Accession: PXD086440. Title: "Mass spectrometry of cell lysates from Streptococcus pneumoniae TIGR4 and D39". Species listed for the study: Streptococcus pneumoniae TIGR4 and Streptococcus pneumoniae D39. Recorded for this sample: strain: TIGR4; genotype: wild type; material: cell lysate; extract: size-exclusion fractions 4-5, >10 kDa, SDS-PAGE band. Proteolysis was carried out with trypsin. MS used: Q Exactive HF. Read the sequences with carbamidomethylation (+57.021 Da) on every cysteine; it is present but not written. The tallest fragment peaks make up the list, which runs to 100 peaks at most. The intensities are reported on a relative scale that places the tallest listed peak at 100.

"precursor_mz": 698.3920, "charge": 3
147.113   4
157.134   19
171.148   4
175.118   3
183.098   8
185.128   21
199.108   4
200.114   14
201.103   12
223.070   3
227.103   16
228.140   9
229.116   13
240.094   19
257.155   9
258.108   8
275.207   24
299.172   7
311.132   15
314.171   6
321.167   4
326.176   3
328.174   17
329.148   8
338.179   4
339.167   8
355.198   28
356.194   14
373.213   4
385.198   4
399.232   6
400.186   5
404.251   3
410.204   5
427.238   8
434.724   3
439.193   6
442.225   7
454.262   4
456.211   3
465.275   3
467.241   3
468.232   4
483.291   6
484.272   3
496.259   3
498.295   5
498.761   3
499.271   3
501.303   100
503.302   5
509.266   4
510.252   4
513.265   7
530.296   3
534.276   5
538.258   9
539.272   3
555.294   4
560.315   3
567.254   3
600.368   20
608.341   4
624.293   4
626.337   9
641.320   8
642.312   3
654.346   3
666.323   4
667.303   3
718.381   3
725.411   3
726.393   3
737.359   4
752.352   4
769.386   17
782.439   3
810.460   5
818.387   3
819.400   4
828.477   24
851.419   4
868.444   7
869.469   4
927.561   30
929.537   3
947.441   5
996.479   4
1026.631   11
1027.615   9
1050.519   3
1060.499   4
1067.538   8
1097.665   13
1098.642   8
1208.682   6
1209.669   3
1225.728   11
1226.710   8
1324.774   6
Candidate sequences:
- LAEQAQQVQAVVEVVPEKK: 99%
Molecular formula: C92H157N25O30 | Explained intensity: 61% | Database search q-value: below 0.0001 | Protein: Translation initiation factor IF-2 (infB, Q04LW0) | Residues: 248-266 | Measured neutral mass: 2092.154 Da
Ions assigned: 147.11 [y1] | 157.13 [a2] | 185.13 [b2] | 199.11 [int(PE-CO)] | 227.10 [int(PE)] | 229.12 [int(VE)] | 258.11 [int(EQ)] | 275.21 [y2] | 299.17 [int(VQA)] | 311.13 [int(AEQ-H2O)] | 314.17 [b3] | 329.15 [int(AEQ)] | 355.20 [int(PEK)] | 356.19 [int(QQV)] | 404.25 [y3] | 442.23 [b4] | 454.26 [int(VPEK)] | 483.29 [y4-H2O] | 484.27 [y4-NH3] | 501.30 [y4] | 513.27 [b5] | 600.37 [y5] | 624.29 [b6-NH3] | 641.32 [b6] | 752.35 [b7-NH3] | 769.39 [b7] | 782.44 [y14-NH3++] | 810.46 [y7-H2O] | 828.48 [y7] | 851.42 [b8-NH3] | 868.44 [b8] | 927.56 [y8] | 1026.63 [y9] | 1050.52 [b10-NH3] | 1067.54 [b10] | 1097.67 [y10] | 1208.68 [y11-NH3] | 1225.73 [y11] | 1324.77 [y12]